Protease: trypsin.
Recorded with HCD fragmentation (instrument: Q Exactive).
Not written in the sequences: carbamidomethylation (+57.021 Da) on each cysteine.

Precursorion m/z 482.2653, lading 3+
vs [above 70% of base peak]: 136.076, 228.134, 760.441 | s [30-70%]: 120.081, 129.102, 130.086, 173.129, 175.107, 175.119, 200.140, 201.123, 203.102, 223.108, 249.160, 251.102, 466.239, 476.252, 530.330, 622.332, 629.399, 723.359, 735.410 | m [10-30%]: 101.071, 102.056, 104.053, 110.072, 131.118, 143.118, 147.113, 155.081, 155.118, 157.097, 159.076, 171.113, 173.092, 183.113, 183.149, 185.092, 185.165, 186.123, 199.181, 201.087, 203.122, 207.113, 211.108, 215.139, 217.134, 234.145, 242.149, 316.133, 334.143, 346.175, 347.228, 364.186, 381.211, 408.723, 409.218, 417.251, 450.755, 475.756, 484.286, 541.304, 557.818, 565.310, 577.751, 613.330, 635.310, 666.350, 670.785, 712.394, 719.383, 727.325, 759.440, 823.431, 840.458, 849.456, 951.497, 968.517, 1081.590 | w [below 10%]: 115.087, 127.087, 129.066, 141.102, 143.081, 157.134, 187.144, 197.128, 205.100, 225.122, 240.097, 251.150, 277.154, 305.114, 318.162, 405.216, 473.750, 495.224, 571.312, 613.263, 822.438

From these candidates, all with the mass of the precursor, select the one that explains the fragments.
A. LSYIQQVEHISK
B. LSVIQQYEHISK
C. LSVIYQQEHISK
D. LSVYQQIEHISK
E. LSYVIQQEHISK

Select A (LSYIQQVEHISK).

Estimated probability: 0.99
Ions assigned:
m/z 101.07: imm(Q)
m/z 102.06: imm(E)
m/z 110.07: imm(H)
m/z 129.10: y1-H2O
m/z 130.09: y1-NH3
m/z 136.08: imm(Y)
m/z 147.11: y1
m/z 173.13: a2
m/z 183.11: b2-H2O
m/z 201.12: b2
m/z 234.15: y2
m/z 346.18: b3-H2O
m/z 347.23: y3
m/z 364.19: b3
m/z 405.22: int(YIQ)
m/z 475.76: y8-H2O²⁺
m/z 476.25: y8-NH3²⁺
m/z 484.29: y4
m/z 541.30: y9²⁺
m/z 613.33: y5
m/z 666.35: y11²⁺
m/z 712.39: y6
m/z 823.43: y7-NH3
m/z 840.46: y7
m/z 951.50: y8-NH3
m/z 968.52: y8
m/z 1081.59: y9
Probably co-isolated: INLGVGAYR (2+, m/z 481.77): y1 175.12, b2 228.13, y3 409.22, y4 466.24, y5 565.31, y6 622.33, y7 735.41, y8 849.46